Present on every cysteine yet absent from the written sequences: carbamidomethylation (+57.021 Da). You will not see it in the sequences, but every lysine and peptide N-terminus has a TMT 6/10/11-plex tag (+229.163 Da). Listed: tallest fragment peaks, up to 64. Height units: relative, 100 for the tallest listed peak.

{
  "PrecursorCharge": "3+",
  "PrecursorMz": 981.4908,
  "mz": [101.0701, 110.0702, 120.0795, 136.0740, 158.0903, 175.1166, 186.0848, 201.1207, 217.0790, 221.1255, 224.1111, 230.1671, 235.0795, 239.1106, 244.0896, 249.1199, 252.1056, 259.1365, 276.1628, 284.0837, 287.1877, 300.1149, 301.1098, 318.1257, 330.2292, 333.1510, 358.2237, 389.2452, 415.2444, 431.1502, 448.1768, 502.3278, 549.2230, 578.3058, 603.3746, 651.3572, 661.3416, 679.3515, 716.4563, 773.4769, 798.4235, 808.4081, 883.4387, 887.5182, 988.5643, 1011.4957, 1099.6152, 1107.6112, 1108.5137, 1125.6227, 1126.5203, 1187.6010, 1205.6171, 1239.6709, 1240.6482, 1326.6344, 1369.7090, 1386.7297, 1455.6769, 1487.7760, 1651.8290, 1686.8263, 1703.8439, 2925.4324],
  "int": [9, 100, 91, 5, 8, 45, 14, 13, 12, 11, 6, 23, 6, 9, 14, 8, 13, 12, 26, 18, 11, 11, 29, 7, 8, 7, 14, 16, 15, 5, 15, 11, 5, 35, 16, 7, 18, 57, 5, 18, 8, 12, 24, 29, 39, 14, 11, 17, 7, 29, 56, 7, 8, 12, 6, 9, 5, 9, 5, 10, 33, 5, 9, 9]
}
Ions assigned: 175.1166 y1; 276.1628 y2; 389.2452 y3; 502.3278 y4; 603.3746 y5; 716.4563 y6; 773.4769 y7; 887.5182 y8; 988.5643 y9; 1125.6227 y10; 1239.6709 y11; 1386.7297 y12; 1487.7760 y13; 1703.8439 y15; 287.1877 b1; 358.2237 b2; 415.2444 b3; 578.3058 b4; 679.3515 b5; 883.4387 b7; 1011.4957 b8; 1126.5203 b9; 1326.6344 b11; 1455.6769 b12; 158.0903 y1-NH3; 259.1365 y2-NH3; 1107.6112 y10-H2O; 1369.7090 y12-NH3; 1686.8263 y15-NH3; 661.3416 b5-H2O; 808.4081 b6-H2O; 1108.5137 b9-H2O; 330.2292 a2; 651.3572 a5; 186.0848 internal GQ; 201.1207 internal IS; 217.0790 internal SE; 221.1255 internal TF-CO; 224.1111 internal NH-CO; 239.1106 internal HT; 244.0896 internal QD; 249.1199 internal TF; 252.1056 internal NH; 300.1149 internal SET-H2O; 301.1098 internal GQD; 318.1257 internal SET; 333.1510 internal FGQ; 448.1768 internal FGQD; 101.0701 imm(Q); 110.0702 imm(H); 120.0795 imm(F); 136.0740 imm(Y); 230.1671 tag ion
Possible peptides:
1. GAGYTFGQDISETFNHTNGLTLITR, near certain, 99%
PTMs: only the fixed ones
Chemical formula: C127[13C]4H201N34[15N]O42
Theoretical neutral mass: 2941.4773 Da
Bonds covered: 23 of 24
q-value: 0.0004
Stretches of unproven order: F6-G7

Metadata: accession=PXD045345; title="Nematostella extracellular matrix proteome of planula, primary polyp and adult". Taxonomy: Nematostella vectensis. Mesoglea decellularized with N-lauryl-sarcosinate and water washes; proteins solubilized in 1 M DTT at 90 °C, TCA precipitated, SP3 trypsin digestion, TMT10plex labelling pooled as TMT9plex, offline high pH RP fractionation, LC-MS/MS on Q Exactive. Sample details: material: decellularized mesoglea (extracellular matrix). Enzyme: trypsin. For these measurements the instrument was Q Exactive.